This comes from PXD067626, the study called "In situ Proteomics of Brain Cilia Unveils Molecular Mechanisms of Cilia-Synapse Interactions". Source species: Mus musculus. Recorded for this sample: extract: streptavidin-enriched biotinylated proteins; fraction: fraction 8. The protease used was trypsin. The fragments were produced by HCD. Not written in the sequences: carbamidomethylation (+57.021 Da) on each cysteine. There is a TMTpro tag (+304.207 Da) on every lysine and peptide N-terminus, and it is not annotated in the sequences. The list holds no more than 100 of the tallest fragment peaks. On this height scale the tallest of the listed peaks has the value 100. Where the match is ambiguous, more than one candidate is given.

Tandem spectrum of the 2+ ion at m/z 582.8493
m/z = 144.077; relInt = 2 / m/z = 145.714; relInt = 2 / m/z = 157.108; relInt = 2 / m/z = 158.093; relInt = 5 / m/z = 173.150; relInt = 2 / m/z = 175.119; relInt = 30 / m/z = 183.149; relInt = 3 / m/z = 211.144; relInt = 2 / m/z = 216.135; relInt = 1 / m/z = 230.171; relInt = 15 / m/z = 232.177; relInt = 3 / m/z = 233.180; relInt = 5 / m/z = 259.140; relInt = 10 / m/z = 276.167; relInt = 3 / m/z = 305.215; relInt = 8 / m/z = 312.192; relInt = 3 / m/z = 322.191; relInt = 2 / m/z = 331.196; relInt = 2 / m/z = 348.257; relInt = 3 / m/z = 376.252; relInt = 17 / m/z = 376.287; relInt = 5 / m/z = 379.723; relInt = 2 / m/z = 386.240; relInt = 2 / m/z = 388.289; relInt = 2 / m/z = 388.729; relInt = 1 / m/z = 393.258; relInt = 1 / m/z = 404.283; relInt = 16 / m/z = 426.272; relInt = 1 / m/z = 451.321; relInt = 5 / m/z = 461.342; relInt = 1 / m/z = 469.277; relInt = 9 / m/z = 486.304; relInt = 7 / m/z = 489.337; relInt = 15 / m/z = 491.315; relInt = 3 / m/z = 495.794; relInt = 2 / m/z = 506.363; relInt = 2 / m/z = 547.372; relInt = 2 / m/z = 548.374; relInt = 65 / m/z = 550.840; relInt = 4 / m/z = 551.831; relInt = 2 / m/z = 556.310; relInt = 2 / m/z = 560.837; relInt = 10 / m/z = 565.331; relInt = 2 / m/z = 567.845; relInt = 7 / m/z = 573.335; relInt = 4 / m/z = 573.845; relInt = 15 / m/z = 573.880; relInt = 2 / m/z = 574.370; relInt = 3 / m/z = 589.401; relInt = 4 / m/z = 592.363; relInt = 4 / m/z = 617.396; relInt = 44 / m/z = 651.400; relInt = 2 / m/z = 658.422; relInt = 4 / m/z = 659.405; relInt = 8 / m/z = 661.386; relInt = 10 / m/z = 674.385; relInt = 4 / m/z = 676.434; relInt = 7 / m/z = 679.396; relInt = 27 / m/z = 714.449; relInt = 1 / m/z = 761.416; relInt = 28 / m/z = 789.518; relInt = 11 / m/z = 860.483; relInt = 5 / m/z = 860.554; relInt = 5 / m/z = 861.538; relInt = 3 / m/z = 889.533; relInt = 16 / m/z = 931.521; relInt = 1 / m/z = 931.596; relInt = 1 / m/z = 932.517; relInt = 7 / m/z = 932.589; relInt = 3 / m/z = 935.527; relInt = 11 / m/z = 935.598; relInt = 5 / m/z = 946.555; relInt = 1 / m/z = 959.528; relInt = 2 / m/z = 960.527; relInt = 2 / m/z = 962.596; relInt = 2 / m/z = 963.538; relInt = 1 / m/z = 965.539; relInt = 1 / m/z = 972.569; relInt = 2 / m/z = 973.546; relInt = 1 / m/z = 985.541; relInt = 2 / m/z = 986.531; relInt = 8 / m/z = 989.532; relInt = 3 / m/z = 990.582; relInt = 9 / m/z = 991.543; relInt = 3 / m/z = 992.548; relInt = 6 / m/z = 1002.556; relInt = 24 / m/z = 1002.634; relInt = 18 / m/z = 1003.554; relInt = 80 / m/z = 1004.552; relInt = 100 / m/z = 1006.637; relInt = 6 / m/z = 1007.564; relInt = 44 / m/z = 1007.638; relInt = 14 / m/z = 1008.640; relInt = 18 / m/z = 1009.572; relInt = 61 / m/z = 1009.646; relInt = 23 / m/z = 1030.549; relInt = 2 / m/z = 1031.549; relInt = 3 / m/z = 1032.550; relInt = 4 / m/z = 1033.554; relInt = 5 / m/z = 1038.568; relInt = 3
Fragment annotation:
175.119,y1+
276.167,y2+
486.304,y4+
573.335,y5+
674.385,y6+
761.416,y7+
404.283,b1+
491.315,b2+
592.363,b3+
679.396,b4+
889.533,b6+
990.582,b7+
157.108,y1-H2O+
158.093,y1-NH3+
259.140,y2-NH3+
469.277,y4-NH3+
556.310,y5-NH3+
661.386,b4-H2O+
972.569,b7-H2O+
376.287,a1+
651.400,a4+
861.538,a6+
573.845,precursor-H2O++
312.192,int PLT
305.215,tag ion
First choice: VSTSPLTR
Confidence in the match: secure, 99%
PTMs: only the fixed ones | Mass error: +0.5 ppm | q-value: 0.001 | Protein's organism: Mus musculus | Precursor neutral mass: 1163.684 Da